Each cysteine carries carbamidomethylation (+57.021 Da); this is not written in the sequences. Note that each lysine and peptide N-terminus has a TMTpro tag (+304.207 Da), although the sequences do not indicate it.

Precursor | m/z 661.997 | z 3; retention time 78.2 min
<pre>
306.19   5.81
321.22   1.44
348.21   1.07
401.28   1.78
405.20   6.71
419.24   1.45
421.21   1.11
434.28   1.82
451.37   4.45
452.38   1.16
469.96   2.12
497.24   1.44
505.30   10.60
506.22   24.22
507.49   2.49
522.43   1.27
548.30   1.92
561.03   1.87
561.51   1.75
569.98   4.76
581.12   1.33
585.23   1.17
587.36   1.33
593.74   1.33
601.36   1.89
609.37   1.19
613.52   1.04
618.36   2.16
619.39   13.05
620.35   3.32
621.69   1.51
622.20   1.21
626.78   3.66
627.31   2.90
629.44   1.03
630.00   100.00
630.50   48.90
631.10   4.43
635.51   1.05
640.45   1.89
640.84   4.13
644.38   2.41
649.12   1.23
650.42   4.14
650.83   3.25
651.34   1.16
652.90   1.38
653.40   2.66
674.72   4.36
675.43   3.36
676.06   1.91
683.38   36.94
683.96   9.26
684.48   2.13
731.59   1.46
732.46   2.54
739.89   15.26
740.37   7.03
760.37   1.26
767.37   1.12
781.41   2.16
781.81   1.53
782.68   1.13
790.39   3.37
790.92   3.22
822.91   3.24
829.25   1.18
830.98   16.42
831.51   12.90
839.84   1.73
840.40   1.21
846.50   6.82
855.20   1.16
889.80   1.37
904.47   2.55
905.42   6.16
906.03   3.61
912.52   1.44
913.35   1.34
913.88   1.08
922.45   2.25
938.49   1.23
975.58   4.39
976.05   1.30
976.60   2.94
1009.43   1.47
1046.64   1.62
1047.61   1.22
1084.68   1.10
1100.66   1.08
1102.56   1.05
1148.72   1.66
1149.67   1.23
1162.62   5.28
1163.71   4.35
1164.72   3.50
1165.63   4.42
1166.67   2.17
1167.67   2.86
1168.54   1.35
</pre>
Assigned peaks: y2 = 306.19 | y3 = 405.20 | b7(2+) = 505.30 | y4 = 506.22 | y5 = 619.39 | y5 13C = 620.35 | b9(2+) = 626.78 | b10(2+) = 683.38 | y6 = 732.46 | b11(2+) = 739.89 | b12-H2O(2+) = 781.41 | b12(2+) = 790.39 | b13-H2O(2+) = 830.98 | y7 = 846.50 | b14(2+) = 905.42 | y8 = 975.58
Leading candidate: AGDM[Oxidation]ENAENILTVMR, probability 0.90
Modifications: oxidation on M4 | Chemical formula: C75[13C]7H139N21[15N]2O29S2 | Calculated mass: 1982.9726 Da | Intensity explained: 32% | Protein match: Leucine-rich PPR motif-containing protein, mitochondrial (LRPPRC, P42704) | Position in protein: 245-259 | Protein's organism: Homo sapiens | Observed mass: 1982.969 Da

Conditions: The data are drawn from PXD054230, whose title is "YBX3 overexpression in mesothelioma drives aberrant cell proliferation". Organism of origin: Homo sapiens. Sample conditions: material: cultured cells; extract: OOPS interface (RNA-bound proteins); mixed conditions: mesothelioma patient-derived cell lines 7T, 8T, 13T and healthy primary control cells. Digestion was done with trypsin. Acquisition details: instrument Orbitrap Fusion Lumos, fragmentation CID. MS2 resolution: low (0.5 m/z tolerance).